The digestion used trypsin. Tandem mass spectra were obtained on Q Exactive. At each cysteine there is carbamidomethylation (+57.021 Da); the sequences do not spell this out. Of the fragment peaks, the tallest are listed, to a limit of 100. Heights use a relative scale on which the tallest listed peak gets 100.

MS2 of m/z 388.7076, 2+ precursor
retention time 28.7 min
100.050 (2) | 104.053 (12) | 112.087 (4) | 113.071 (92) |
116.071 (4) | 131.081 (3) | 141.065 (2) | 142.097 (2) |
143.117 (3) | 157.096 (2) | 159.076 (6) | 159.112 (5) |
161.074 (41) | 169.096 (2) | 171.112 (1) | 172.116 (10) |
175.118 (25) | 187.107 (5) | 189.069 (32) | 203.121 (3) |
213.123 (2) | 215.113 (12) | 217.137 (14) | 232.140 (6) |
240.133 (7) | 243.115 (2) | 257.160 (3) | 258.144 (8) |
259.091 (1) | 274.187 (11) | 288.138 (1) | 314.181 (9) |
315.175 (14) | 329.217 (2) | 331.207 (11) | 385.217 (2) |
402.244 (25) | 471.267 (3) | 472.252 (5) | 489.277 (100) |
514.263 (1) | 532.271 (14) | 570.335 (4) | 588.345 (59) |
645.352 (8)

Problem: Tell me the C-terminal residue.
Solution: R = arginine.

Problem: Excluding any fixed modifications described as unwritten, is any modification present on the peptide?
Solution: Negative.

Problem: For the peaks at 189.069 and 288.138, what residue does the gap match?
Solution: A residue mass of 99.068, that of valine (V), matches the observed gap of 99.069.

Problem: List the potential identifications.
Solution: GMVSAVGR (99%)

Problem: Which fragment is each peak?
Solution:
mz,ion
489.28,y5
588.35,y6
161.07,a2
189.07,b2
175.12,y1
402.24,y4
104.05,imm. M
215.11,y2-NH3
331.21,y3
314.18,y3-NH3
258.14,internal VSA
240.13,internal VSA-H2O
232.14,y2
159.08,internal SA
159.11,internal VS-CO
187.11,internal VS
472.25,y5-NH3
112.09,imm. R-NH3
570.34,y6-H2O
471.27,y5-H2O
143.12,internal AV-CO
131.08,internal SA-CO
169.10,internal VS-H2O
385.22,y4-NH3
141.07,internal SA-H2O
157.10,internal VG
288.14,b3
171.11,internal AV

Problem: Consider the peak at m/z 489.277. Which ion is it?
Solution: At m/z 489.277: y5, corresponding to the last 5 residues (SAVGR), charge 1+.

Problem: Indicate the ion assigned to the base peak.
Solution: Peak m/z 489.277 -> y5: the last 5 residues (SAVGR), charge 1+.